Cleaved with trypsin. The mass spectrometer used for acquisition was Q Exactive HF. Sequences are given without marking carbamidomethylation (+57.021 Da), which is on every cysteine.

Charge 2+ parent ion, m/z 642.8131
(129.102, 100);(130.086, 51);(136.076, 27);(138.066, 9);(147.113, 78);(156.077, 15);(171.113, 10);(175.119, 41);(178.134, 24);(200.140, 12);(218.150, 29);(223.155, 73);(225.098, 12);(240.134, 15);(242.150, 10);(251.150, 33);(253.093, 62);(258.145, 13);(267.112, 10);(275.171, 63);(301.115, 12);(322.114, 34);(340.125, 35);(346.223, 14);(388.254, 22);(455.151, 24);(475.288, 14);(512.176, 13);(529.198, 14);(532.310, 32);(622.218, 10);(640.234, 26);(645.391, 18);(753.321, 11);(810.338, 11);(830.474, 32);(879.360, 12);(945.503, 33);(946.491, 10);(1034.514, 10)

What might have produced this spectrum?
SDHDGQLGSLGAK (prob. 99%)

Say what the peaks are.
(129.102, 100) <y1-H2O>;(130.086, 51) <y1-NH3>;(136.076, 27) <n/a>;(138.066, 9) <n/a>;(147.113, 78) <y1>;(156.077, 15) <n/a>;(171.113, 10) <int. LG>;(175.119, 41) <n/a>;(178.134, 24) <n/a>;(200.140, 12) <y2-H2O>;(218.150, 29) <y2>;(223.155, 73) <n/a>;(225.098, 12) <int. DH-CO>;(240.134, 15) <n/a>;(242.150, 10) <int. QL>;(251.150, 33) <n/a>;(253.093, 62) <int. DH>;(258.145, 13) <y3-NH3>;(267.112, 10) <n/a>;(275.171, 63) <y3>;(301.115, 12) <int. DGQ>;(322.114, 34) <b3-H2O>;(340.125, 35) <b3>;(346.223, 14) <n/a>;(388.254, 22) <y4>;(455.151, 24) <b4>;(475.288, 14) <y5>;(512.176, 13) <b5>;(529.198, 14) <n/a>;(532.310, 32) <y6>;(622.218, 10) <b6-H2O>;(640.234, 26) <b6>;(645.391, 18) <y7>;(753.321, 11) <b7>;(810.338, 11) <b8>;(830.474, 32) <y9>;(879.360, 12) <b9-H2O>;(945.503, 33) <y10>;(946.491, 10) <n/a>;(1034.514, 10) <n/a>